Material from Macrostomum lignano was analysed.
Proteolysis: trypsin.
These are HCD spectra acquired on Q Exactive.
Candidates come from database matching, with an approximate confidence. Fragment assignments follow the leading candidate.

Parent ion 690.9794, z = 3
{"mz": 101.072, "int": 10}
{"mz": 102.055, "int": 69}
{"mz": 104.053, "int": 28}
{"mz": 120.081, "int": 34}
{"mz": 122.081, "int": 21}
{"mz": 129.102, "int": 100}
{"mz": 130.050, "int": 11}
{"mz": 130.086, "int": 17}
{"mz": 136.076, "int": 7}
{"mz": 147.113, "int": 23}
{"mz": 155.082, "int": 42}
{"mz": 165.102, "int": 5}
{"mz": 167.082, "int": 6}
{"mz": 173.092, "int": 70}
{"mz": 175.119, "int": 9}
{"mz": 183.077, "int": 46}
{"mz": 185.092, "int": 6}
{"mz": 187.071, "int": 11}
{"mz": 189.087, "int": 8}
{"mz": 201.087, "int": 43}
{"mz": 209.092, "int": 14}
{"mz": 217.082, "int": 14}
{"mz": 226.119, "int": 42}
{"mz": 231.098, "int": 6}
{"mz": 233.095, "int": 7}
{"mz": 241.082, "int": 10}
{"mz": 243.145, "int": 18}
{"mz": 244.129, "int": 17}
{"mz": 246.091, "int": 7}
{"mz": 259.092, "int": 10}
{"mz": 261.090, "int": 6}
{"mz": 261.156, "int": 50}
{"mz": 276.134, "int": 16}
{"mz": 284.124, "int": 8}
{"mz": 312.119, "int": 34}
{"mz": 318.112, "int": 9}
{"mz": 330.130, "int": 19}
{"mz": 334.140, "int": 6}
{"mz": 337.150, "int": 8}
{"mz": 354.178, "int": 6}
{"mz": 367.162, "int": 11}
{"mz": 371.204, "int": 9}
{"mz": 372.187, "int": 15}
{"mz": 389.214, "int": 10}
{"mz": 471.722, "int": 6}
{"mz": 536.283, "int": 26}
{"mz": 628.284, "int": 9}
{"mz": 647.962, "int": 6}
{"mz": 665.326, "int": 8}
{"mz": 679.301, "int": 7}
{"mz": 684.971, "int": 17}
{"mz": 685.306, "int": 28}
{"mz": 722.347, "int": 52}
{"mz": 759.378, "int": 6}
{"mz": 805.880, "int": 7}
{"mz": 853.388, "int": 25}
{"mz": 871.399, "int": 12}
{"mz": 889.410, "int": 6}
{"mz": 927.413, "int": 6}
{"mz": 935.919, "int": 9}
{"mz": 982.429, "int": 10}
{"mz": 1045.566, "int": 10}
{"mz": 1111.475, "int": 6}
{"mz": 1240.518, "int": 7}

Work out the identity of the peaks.
101.07 (imm Q); 102.06 (a1); 104.05 (imm M); 120.08 (imm F); 129.10 (y1-H2O); 130.09 (y1-NH3); 147.11 (y1); 173.09 (a2); 183.08 (b2-H2O); 187.07 (int GE); 201.09 (b2); 231.10 (int EE-CO); 233.10 (int EM-CO); 241.08 (int EE-H2O); 243.15 (y2-H2O); 244.13 (y2-NH3); 246.09 (int MN); 259.09 (int EE); 261.09 (int EM); 261.16 (y2); 276.13 (int FQ); 312.12 (b3-H2O); 318.11 (int EMG); 330.13 (b3); 334.14 (int GEF); 371.20 (y3-H2O); 372.19 (y3-NH3); 389.21 (y3); 471.72 (b8-H2O^2); 536.28 (y4); 647.96 (y16^3); 665.33 (y5); 684.97 (precursor-H2O^3); 685.31 (precursor-NH3^3); 722.35 (y6); 805.88 (y13^2); 853.39 (y7); 871.40 (y14^2); 927.41 (y15-NH3^2); 935.92 (y15^2); 982.43 (y8); 1111.48 (y9); 1240.52 (y10)

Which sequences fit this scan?
EAEMNKKEEEMGEFQNK
Reliability: confident, 99%